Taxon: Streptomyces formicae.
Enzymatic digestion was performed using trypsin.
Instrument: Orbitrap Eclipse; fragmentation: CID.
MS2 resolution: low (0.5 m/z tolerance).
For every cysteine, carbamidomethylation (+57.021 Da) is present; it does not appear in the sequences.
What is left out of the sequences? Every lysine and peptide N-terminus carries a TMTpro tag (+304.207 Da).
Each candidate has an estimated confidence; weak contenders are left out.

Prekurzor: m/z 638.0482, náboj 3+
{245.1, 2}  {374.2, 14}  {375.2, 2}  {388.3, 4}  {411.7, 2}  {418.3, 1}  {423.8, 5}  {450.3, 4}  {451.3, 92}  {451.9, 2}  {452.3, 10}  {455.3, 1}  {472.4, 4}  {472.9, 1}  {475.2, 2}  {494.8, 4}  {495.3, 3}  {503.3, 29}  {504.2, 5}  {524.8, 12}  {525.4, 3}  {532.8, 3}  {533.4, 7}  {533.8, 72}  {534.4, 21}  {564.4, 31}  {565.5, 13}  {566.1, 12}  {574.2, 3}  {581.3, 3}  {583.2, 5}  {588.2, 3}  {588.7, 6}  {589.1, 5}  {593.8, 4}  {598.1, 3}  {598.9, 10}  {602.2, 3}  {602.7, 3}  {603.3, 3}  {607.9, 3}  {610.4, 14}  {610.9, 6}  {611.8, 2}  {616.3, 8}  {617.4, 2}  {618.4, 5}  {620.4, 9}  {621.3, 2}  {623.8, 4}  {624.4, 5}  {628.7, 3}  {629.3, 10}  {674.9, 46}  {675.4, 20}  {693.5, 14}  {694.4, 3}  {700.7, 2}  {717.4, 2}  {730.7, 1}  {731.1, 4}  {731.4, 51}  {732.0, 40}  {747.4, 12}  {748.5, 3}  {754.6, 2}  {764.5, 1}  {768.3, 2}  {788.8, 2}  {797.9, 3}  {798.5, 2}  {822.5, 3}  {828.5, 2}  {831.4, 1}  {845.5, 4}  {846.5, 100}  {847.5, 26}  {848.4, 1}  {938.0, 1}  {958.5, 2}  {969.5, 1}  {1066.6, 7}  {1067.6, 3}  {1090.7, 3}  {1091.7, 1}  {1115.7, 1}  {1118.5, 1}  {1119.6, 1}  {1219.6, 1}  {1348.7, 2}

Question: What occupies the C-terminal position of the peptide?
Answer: Lysine (K).

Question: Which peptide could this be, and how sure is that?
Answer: LTVEVPFEELK (high, 99%)

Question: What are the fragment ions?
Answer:
- b5, 846.5
- y1, 451.3
- y6^2+, 533.8
- b10^2+, 731.4
- b9^2+, 674.9
- y2, 564.4
- b5 iso1, 847.5
- y3, 693.5
- b4^2+, 374.2
- b8^2+, 610.4
- y2 iso1, 565.5
- b4, 747.4
- y6-18^2+, 524.8
- y6, 1066.6
- b5^2+, 423.8
- b3, 618.4
- b6^2+, 472.4
- y6 iso1, 1067.6
- b4 iso1, 748.5
- b7, 1090.7
- y4, 822.5
- y3 iso1, 694.4
- b9, 1348.7
- b7 iso1, 1091.7
- y5, 969.5